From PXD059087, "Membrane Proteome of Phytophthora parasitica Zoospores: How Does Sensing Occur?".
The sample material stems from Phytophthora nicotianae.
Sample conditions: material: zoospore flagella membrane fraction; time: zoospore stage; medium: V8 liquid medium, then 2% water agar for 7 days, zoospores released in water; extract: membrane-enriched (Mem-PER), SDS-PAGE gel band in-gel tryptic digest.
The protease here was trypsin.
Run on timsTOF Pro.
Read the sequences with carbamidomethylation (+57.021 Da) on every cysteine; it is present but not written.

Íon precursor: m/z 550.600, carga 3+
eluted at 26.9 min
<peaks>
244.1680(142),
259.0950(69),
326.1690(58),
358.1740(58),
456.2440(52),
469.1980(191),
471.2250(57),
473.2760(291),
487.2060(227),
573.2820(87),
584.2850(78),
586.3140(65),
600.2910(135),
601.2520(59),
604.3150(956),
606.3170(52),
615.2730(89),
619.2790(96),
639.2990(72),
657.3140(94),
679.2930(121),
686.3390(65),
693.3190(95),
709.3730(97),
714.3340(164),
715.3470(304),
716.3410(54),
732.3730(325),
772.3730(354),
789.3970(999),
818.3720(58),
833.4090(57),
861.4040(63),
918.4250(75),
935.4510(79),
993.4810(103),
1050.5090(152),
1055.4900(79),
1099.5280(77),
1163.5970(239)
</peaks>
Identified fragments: y2 244.1680, EE internal 259.0950, y6-NH3++ 358.1740, y4-NH3 456.2440, b4-H2O 469.1980, y4 473.2760, b4 487.2060, b5 600.2910, y5 604.3150, b6-H2O 639.2990, b6 657.3140, a7 686.3390, b7 714.3340, y6-NH3 715.3470, y6 732.3730, y7-NH3 772.3730, y7 789.3970, a8 833.4090, b8 861.4040, b9 918.4250, y9 993.4810, y10 1050.5090, y11 1163.5970
Candidate: EVEEIGGFGQMTQPK, probability 0.99
PTMs: none
Formula: C71H112N18O25S
Calculated mass: 1648.7767 Da
Matched intensity: 80%
Cleavages seen: 9 of 14
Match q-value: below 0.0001
Order not shown by the fragments: E1-E4, T12-Q13, P14-K15